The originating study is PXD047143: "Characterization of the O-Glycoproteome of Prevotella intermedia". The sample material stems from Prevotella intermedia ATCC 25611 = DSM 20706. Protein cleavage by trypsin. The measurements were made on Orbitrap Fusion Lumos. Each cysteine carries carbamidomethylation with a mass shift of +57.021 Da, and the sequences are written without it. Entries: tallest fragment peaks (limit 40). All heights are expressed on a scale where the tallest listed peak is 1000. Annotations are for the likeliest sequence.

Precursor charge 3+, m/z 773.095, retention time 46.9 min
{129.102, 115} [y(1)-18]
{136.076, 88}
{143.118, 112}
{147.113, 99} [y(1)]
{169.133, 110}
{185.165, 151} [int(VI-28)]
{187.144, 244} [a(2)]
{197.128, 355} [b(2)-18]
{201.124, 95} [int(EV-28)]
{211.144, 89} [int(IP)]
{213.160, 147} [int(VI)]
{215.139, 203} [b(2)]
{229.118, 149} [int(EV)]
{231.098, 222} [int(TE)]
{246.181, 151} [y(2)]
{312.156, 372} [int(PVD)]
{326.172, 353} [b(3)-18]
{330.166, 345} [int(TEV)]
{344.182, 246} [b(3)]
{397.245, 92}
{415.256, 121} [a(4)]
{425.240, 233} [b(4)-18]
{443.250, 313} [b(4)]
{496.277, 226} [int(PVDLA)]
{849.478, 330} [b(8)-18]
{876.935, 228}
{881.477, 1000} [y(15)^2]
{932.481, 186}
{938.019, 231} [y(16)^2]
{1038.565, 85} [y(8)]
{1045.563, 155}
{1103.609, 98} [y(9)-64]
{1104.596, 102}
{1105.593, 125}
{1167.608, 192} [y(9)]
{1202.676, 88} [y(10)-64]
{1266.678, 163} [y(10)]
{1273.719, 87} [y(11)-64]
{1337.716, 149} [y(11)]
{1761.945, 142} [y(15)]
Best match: ITEVIPVDLAVEQM(+15.99)KEFIVK (prob. 99%)
PTMs: oxidation on M14
Molecular formula: C106H177N23O32S
Monoisotopic mass: 2316.2651 Da
Bond coverage: 10 of 19
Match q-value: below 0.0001